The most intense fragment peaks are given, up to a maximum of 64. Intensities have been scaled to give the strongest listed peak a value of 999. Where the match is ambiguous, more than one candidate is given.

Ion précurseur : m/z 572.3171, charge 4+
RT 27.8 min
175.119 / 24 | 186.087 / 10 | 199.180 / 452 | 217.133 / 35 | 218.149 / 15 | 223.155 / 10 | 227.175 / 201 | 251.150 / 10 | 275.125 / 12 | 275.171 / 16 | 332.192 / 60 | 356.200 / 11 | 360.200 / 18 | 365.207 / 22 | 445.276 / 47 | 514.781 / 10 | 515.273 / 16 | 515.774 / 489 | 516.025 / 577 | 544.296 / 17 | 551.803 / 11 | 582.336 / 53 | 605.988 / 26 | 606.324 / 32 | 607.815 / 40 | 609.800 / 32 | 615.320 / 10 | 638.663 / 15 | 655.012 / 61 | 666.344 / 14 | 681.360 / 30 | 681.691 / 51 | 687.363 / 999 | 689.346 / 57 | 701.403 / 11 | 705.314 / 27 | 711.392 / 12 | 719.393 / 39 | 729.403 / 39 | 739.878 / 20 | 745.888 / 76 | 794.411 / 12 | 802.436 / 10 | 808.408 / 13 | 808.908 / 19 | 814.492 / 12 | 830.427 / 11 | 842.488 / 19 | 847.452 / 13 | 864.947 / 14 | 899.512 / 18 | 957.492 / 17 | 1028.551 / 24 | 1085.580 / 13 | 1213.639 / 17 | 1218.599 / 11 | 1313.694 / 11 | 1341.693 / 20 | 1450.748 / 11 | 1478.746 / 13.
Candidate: IIPFNRLTIGEGQQHHLGGAK
Posterior probability: 99%
Modifications: none
Chemical formula: C102H164N32O28
Calculated mass: 2285.2393 Da
Neutral mass: 2285.239 Da
Order taken from the database: N5-T8, G10-Q13, A20-K21
Peak labels:
ion	m/z
y19^3	687.363
y19^4+i	516.025
y19^4	515.774
a2	199.180
b2	227.175
y18^3	655.012
y4	332.192
y6	582.336
y5	445.276
int(PFNRLT)	729.403
y7	719.393
y12^2	609.800
y17^3+i	606.324
y17^3	605.988
y7^2	360.200
y3	275.171
int(PFNR)	515.273
y2	218.149
y13^2	666.344
y8	847.452
b13-18^2	711.392
int(HH)	275.125
y8-17	830.427
y12	1218.599
int(HL-28)	223.155
int(GQ)	186.087
int(HL)	251.150

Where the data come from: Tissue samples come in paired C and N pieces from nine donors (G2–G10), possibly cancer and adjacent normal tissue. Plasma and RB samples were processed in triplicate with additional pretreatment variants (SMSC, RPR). Peptides were produced with trypsin as the protease. The spectra were recorded with HCD fragmentation.